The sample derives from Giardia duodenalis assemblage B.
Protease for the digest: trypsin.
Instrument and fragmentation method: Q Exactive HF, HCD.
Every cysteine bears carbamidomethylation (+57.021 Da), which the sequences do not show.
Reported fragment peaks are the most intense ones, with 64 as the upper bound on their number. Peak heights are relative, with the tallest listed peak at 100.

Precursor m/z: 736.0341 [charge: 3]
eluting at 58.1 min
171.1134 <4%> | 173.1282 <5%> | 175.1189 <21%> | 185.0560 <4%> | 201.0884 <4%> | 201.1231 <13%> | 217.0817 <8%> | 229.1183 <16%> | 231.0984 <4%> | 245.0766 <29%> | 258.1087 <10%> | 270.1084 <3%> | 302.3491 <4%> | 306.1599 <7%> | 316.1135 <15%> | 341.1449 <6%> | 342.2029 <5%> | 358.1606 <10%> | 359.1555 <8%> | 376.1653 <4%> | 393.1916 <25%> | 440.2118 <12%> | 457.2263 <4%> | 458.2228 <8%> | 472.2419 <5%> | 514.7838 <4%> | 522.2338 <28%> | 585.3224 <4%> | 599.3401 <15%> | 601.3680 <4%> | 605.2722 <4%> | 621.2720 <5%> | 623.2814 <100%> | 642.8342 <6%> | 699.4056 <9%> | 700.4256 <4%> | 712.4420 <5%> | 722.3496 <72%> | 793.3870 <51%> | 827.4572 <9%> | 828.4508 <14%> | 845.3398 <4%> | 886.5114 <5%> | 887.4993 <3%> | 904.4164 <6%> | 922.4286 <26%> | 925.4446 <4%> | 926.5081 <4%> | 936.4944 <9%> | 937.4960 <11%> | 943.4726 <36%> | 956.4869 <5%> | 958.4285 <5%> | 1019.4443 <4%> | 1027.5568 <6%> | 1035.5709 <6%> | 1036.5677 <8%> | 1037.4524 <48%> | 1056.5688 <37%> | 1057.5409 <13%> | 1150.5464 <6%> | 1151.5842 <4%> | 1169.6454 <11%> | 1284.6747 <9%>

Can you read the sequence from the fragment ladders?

For the precursor at m/z 736.0341 in charge state 3+, the neutral mass is 2205.080 Da.

y-ion series, C-terminus onward, starting at 19.018 (water plus a proton):
y1 175.1189: +156.1011 = R
y2 306.1599: +131.0410 = M
y3 393.1916: +87.0317 = S
y4 522.2338: +129.0422 = E
y5 623.2814: +101.0476 = T
y6 722.3496: +99.0682 = V
y7 793.3870: +71.0374 = A
y8 922.4286: +129.0416 = E
y9 1037.4524: +115.0238 = D
y10 1150.5464: +113.0940 = L/I
MH+ minus the last y ion: 1055.54 = a gap of unknown composition

b ladder, read from the N-terminal end, beginning with a proton (1.007):
b(n) 258.1087: +257.1014 = a gap that could be A + W, or C(+57.02) + P, or E + Q
b(n) 359.1555: +101.0468 = T
b(n) 458.2228: +99.0673 = V
b(n) 699.4056: +241.1828 = a gap that could be K + L/I
b(n) 828.4508: +129.0452 = E
b(n) 943.4726: +115.0218 = D
b(n) 1056.5688: +113.0962 = L/I
b(n) 1169.6454: +113.0766 = L/I
b(n) 1284.6747: +115.0293 = D

Result: <257.1014>TV<241.1828>EDLLDEAVTESMR, incomplete where a mass is shown. L stands for leucine or isoleucine, which have the same mass.

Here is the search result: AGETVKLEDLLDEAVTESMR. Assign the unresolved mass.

The gap of 257.1014 is AGE, calculated 257.101.
The gap of 241.1828 is KL, calculated 241.179.
The whole peptide comes to 2205.083 Da, against 2205.080 measured.

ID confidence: very high
Marked peaks: int(AV) 171.1134, int(TV-CO) 173.1282, y1 175.1189, int(EA) 201.0884, int(TV) 201.1231, int(ES) 217.0817, int(DL) 229.1183, int(ET) 231.0984, int(ED) 245.0766, b3 258.1087, y2 306.1599, int(DEA) 316.1135, b4-H2O 341.1449, int(DLL) 342.2029, int(LED) 358.1606, b4 359.1555, y3-NH3 376.1653, y3 393.1916, b5-H2O 440.2118, int(DLLD) 457.2263, b5 458.2228, b9^2+ 472.2419, y4 522.2338, b11^2+ 585.3224, y5-H2O 605.2722, y5 623.2814, b12^2+ 642.8342, b7 699.4056, y6 722.3496, y7 793.3870, b8 828.4508, y8-H2O 904.4164, y8 922.4286, b9 943.4726, y9-H2O 1019.4443, y9 1037.4524, b10 1056.5688, y10 1150.5464, b11 1169.6454, b12 1284.6747